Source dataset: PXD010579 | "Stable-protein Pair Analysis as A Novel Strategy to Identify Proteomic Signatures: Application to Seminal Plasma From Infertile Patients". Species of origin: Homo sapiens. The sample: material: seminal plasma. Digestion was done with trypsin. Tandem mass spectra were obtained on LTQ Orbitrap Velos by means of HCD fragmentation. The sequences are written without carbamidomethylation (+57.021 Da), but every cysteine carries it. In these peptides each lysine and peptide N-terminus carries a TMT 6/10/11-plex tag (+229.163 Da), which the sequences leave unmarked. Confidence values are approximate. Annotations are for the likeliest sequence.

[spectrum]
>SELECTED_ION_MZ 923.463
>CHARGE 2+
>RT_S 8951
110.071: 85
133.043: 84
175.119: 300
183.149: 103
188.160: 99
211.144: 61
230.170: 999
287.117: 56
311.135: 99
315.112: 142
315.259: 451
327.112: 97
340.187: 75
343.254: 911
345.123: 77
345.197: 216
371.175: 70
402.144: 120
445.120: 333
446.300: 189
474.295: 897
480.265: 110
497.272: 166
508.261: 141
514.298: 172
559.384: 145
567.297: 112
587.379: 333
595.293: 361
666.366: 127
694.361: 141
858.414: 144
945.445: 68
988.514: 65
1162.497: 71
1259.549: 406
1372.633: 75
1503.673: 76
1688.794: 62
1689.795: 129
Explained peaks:
m/z 133.043: C(cam) immonium
m/z 175.119: y1
m/z 183.149: int(LP-CO)
m/z 211.144: int(LP)
m/z 230.170: cleaved tag
m/z 315.112: int(PGC)
m/z 315.259: a1
m/z 327.112: int(CSP-H2O)
m/z 340.187: int(PLE)
m/z 343.254: b1
m/z 345.123: int(CSP)
m/z 371.175: int(CPL)
m/z 402.144: int(PGCS)
m/z 446.300: a2
m/z 474.295: b2
m/z 497.272: y4-NH3
m/z 514.298: y4
m/z 559.384: a3
m/z 587.379: b3
m/z 858.414: y7
m/z 945.445: y8
m/z 988.514: b7
m/z 1162.497: y10
m/z 1259.549: y11
m/z 1372.633: y12
m/z 1503.673: y13
Candidate sequences:
1. LMLPGCSPSCPLER (confidence 0.99)
Formula: C75[13C]4H133N20[15N]O23S3; Theoretical neutral mass: 1844.9150 Da; Bond coverage: 8 of 13; Protein: Prostatic acid phosphatase (ACP3, P15309); Taxon: Homo sapiens; Observed mass: 1844.911 Da; Residues the ladder does not order: G5-C6, P8-C10, P11-E13